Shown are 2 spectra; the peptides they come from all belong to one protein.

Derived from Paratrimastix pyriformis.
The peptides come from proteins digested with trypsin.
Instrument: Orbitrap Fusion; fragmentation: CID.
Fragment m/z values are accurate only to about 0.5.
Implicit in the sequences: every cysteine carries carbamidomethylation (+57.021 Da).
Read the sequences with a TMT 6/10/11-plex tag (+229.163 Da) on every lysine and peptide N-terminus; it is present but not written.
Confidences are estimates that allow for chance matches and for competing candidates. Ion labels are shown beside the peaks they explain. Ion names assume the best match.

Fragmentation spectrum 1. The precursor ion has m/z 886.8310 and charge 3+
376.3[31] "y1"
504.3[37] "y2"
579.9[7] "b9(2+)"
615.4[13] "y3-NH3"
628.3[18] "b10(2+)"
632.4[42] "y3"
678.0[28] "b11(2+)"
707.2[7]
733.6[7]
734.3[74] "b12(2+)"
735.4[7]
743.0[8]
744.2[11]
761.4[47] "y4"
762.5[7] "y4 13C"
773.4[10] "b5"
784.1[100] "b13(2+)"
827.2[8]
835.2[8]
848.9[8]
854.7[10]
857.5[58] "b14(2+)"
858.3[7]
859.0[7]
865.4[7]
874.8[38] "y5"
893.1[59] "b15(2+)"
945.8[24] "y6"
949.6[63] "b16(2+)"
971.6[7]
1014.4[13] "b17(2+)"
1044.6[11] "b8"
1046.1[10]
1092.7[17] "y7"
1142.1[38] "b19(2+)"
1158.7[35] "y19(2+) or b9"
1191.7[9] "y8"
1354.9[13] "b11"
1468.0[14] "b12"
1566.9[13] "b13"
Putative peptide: LAEDDLSANPVIVFAIEQQK, firm, 99%

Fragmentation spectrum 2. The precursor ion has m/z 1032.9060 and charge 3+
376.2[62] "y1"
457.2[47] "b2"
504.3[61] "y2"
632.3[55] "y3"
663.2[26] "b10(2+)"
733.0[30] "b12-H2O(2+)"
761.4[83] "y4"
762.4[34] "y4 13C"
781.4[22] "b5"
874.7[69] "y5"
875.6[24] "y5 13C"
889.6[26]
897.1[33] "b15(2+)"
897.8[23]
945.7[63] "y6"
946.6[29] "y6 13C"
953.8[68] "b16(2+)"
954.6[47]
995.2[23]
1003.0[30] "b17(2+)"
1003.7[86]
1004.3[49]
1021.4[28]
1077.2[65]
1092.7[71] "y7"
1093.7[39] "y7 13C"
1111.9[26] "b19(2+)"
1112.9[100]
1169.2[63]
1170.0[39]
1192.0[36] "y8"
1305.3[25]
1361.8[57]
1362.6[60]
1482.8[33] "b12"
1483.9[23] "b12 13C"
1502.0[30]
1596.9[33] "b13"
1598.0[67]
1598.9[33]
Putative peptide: QVPNLAEDDLSANPVIVFAIEQQK, firm, 99%

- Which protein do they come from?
  P protein (PAPYR_6543, A0ABQ8UK75).

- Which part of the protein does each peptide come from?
  QVPNLAEDDLSANPVIVFAIEQQK (58-81), LAEDDLSANPVIVFAIEQQK (62-81).

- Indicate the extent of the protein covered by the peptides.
  Together they cover 24 out of 681 residues (4%).